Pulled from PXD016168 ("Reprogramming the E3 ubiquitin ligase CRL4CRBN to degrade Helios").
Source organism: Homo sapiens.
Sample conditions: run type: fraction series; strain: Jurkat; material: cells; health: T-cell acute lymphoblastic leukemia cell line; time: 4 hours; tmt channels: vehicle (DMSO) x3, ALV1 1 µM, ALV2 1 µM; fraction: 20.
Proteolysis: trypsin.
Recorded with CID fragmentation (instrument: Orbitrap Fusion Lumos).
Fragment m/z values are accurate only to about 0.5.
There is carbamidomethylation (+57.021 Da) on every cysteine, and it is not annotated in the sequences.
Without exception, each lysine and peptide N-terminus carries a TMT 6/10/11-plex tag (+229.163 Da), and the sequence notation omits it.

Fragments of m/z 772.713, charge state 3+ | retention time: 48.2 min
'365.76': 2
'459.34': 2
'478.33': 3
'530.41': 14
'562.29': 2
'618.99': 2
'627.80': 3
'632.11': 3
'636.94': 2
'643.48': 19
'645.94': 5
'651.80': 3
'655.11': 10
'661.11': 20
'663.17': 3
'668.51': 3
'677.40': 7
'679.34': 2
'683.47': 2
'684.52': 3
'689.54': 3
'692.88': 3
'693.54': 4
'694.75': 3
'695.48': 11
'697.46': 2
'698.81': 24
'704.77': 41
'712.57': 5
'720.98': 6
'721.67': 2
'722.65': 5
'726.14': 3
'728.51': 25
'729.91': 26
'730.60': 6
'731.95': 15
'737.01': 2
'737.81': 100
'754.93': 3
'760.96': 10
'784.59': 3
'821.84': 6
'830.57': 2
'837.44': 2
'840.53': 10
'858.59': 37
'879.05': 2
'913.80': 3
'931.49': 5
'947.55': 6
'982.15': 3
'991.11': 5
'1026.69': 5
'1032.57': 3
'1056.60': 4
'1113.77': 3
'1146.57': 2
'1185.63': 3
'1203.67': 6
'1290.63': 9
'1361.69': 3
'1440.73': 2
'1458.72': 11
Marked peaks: 737.81 = b19^3+, 704.77 = b18^3+, 858.59 = b6, 729.91 = y14^2+, 661.11 = b17^3+, 643.48 = b4, 731.95 = b19-H2O^3+, 530.41 = b3, 1458.72 = y14, 840.53 = b6-H2O, 1290.63 = y12, 947.55 = b16^2+, 1203.67 = y11, 730.60 = b5, 712.57 = b5-H2O, 991.11 = b17^2+, 1026.69 = b8, 645.94 = y12^2+, 931.49 = y8, 1056.60 = b18^2+, 693.54 = b12^2+, 1032.57 = y9, 684.52 = b12-H2O^2+, 1113.77 = b9, 1185.63 = y11-H2O, 1361.69 = y13, 830.57 = a6, 837.44 = y16^2+, 1146.57 = y10, 697.46 = y6, 459.34 = b2, 679.34 = y6-H2O, 879.05 = b15^2+, 1440.73 = y14-H2O
Interpretation: QTAISQPASGNTFSHHSMVS (very high)
Modified residues: only the fixed ones
Monoisotopic mass: 2315.1167 Da
Intensity explained: 71%
Source protein: Ubiquitin-associated protein 2-like (UBAP2L, Q14157)
Protein positions: 321-340
Protein's organism: Homo sapiens
Precursor neutral mass: 2315.117 Da
Termini: one end was not made by the enzyme
Order not fixed by the main ion series: Q1-T2, F13-S14